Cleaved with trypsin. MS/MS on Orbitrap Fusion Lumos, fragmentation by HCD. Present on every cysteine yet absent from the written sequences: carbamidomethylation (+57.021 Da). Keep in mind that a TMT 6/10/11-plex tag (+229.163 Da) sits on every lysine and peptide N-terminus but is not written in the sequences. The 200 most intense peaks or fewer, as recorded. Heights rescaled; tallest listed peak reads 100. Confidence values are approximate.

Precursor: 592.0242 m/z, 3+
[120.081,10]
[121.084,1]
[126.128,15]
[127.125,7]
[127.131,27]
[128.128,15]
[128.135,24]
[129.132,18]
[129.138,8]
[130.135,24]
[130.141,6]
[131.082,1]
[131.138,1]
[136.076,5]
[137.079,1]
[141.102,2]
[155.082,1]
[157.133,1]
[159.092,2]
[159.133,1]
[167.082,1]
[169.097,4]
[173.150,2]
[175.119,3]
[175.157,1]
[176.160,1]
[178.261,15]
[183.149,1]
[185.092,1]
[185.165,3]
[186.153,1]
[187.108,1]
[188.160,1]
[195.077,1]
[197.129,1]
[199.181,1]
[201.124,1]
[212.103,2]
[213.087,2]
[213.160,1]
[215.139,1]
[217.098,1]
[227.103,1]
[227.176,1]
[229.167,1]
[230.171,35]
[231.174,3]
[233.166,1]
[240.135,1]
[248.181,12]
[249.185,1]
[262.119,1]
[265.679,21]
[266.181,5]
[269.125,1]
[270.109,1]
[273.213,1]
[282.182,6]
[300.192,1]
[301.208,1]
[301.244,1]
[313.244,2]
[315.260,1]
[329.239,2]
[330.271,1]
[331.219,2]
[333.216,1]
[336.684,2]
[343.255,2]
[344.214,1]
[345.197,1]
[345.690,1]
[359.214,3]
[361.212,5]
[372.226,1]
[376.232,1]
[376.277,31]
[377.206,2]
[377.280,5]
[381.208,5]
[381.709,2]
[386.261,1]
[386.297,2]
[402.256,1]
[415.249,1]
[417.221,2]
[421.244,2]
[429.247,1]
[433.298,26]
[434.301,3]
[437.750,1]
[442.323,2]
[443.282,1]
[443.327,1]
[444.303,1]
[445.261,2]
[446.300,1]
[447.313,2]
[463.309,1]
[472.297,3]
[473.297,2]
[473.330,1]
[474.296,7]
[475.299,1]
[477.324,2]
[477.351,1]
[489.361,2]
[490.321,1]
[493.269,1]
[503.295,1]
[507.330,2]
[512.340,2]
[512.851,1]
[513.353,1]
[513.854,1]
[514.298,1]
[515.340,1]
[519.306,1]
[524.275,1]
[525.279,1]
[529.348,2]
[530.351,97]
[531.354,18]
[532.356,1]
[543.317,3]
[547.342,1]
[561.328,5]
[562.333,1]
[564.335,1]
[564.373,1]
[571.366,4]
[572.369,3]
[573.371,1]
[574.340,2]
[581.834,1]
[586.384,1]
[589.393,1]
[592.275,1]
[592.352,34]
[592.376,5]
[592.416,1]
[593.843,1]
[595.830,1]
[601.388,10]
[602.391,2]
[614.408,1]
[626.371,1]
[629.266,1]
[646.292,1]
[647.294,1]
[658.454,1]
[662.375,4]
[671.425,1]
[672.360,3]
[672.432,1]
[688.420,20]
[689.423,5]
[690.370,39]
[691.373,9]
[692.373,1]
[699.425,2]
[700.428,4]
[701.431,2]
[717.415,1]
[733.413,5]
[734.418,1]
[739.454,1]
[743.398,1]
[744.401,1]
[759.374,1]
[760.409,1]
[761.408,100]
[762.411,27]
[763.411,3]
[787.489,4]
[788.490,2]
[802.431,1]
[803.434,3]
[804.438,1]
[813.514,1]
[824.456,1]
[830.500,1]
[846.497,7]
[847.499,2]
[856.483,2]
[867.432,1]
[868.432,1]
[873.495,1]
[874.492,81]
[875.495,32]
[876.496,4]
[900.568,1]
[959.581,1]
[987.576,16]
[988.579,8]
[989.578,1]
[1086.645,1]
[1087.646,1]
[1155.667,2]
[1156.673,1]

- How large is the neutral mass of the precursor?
  1773.051 Da = 3 × (m/z − 1.00728).

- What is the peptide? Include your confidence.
  1. MLSEALLVSAPGK: 99%

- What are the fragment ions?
  376.277 -> y1+ | 433.298 -> y2+ | 530.351 -> y3+ | 265.679 -> y3++ | 601.388 -> y4+ | 688.420 -> y5+ | 787.489 -> y6+ | 900.568 -> y7+ | 507.330 -> y8++ | 361.212 -> b1+ | 474.296 -> b2+ | 561.328 -> b3+ | 690.370 -> b4+ | 761.408 -> b5+ | 874.492 -> b6+ | 987.576 -> b7+ | 1086.645 -> b8+ | 512.340 -> y3-H2O+ | 543.317 -> b3-H2O+ | 672.360 -> b4-H2O+ | 743.398 -> b5-H2O+ | 856.483 -> b6-H2O+ | 1155.667 -> b9-H2O+ | 333.216 -> a1+ | 446.300 -> a2+ | 662.375 -> a4+ | 733.413 -> a5+ | 846.497 -> a6+ | 959.581 -> a7+ | 141.102 -> int AP-CO | 155.082 -> int PG | 169.097 -> int AP | 185.165 -> int LV-CO | 187.108 -> int VS | 199.181 -> int LL-CO | 201.124 -> int LS | 213.160 -> int LV | 227.176 -> int LL | 282.182 -> int LVS-H2O | 300.192 -> int LVS | 230.171 -> cleaved tag | 126.128 -> reporter | 127.125 -> reporter | 127.131 -> reporter | 128.128 -> reporter | 128.135 -> reporter | 129.132 -> reporter | 129.138 -> reporter | 130.135 -> reporter | 130.141 -> reporter | 131.138 -> reporter | 231.174 -> cleaved tag isotope | 266.181 -> y3++ isotope | 377.280 -> y1+ isotope | 434.301 -> y2+ isotope | 475.299 -> b2+ isotope | 531.354 -> y3+ isotope | 532.356 -> y3+ 2nd isotope | 562.333 -> b3+ isotope | 602.391 -> y4+ isotope | 689.423 -> y5+ isotope | 691.373 -> b4+ isotope | 692.373 -> b4+ 2nd isotope | 734.418 -> a5+ isotope | 744.401 -> b5-H2O+ isotope | 762.411 -> b5+ isotope | 763.411 -> b5+ 2nd isotope | 788.490 -> y6+ isotope | 847.499 -> a6+ isotope | 875.495 -> b6+ isotope | 876.496 -> b6+ 2nd isotope | 988.579 -> b7+ isotope | 989.578 -> b7+ 2nd isotope | 1087.646 -> b8+ isotope | 1156.673 -> b9-H2O+ isotope

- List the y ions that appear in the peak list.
  y1, y2, y3, y4, y5, y6, y7 and y8.

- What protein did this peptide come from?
  Ubiquitin-protein ligase E3B (H671_4g13275, A0A061I590), residues 991 to 1003; it is shared, with other genes numbering 1.

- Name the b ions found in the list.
  b1, b2, b3, b4, b5, b6, b7 and b8.

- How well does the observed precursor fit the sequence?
  Theory gives m/z 592.0231; the error is then +1.8 ppm.